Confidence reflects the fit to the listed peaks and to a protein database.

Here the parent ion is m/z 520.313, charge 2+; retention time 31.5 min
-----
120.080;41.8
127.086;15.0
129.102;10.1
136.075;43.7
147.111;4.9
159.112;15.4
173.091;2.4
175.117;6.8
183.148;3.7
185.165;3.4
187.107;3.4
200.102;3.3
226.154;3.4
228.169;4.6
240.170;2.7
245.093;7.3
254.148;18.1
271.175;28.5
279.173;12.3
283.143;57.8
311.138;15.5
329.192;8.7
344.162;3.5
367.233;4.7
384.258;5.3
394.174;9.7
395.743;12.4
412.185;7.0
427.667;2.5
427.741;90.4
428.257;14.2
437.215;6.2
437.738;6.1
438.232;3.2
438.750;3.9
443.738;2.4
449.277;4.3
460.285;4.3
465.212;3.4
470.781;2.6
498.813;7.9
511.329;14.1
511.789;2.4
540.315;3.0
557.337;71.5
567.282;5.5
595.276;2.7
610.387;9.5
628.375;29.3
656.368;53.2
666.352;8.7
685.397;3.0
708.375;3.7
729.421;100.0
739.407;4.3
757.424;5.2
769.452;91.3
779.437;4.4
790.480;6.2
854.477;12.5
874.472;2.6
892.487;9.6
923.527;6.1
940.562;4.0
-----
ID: VK(carb)IVEVGPR, probability 85%; else other, probability 15%
PTMs: carbamylation on K2
Calculated monoisotopic mass: 1038.6186 Da
Share of listed intensity explained: 25%
Neutral mass: 1038.611 Da
Fragment annotation:
769.45  y7
656.37  y6
271.18  b2
254.15  b2-NH3
428.26  y4
329.19  y3
175.12  y1
923.53  y8-NH3
384.26  b3
367.23  b3-NH3
940.56  y8
470.78  y8²⁺

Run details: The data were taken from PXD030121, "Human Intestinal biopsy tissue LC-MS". The sample is from Homo sapiens. Recorded for this sample: material: colon biopsy tissue; clinical group: severe ulcerative colitis; treatment: none (no infliximab history). Digest: trypsin. Precursors were fragmented using HCD; instrument: Orbitrap Exploris 480.